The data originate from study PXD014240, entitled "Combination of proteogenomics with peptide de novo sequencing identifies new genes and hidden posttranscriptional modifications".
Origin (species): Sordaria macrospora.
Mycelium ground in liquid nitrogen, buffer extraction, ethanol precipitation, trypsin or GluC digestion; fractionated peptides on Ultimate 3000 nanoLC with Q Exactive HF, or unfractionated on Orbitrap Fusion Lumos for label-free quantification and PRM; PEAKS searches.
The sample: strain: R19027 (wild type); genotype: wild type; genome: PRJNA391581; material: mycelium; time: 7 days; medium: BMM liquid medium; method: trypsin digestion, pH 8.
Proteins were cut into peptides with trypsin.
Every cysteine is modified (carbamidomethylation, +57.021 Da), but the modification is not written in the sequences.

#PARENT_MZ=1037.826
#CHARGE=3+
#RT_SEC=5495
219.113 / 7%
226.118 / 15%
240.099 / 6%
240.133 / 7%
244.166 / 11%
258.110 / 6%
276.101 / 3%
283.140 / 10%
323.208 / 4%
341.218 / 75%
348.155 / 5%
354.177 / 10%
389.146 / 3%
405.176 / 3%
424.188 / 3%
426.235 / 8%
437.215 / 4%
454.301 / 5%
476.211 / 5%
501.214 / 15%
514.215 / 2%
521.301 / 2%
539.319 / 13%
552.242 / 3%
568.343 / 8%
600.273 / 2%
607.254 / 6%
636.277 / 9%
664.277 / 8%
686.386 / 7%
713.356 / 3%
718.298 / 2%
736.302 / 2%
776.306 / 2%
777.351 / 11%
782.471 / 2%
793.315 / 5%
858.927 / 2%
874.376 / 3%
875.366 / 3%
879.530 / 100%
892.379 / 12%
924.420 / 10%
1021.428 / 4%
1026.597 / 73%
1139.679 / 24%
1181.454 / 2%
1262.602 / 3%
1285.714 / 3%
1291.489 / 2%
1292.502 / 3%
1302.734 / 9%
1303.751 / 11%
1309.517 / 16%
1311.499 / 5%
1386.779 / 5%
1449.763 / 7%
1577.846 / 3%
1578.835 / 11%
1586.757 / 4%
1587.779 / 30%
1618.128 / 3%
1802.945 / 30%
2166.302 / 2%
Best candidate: AFEQMEGVECGAPQGAM(ox)YLFPTINLPPK (confident, 99%)
PTMs: oxidation on M17
Monoisotopic mass: 3110.4552 Da
Bonds covered: 21 of 27
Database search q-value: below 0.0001
From protein: Glutamate pyruvate transaminase (SMACR_06144, A0A8S8ZJI5)
Protein's organism: Sordaria macrospora
Identified fragments: 219.113 b2, 226.118 int(PQ), 240.099 int(EQ-H2O), 244.166 y2, 258.110 int(EQ), 276.101 int(GAM(ox)), 283.140 int(PQG), 323.208 y3-H2O, 341.218 y3, 348.155 b3, 354.177 int(GAPQ), 389.146 int(EQM), 405.176 int(FEQ), 424.188 int(M(ox)YL), 426.235 int(PTIN), 454.301 y4, 476.211 b4, 501.214 int(PQGAM(ox)), 539.319 int(PTINL), 568.343 y5, 607.254 b5, 664.277 int(PQGAM(ox)Y), 736.302 b6, 782.471 y7, 793.315 b7, 874.376 b8-H2O, 875.366 b8-NH3, 879.530 y8, 892.379 b8, 1021.428 b9, 1026.597 y9, 1139.679 y10, 1181.454 b10, 1285.714 y11-NH3, 1291.489 b12-H2O, 1292.502 b12-NH3, 1302.734 y11, 1309.517 b12, 1449.763 y12, 1577.846 y14, 1802.945 y16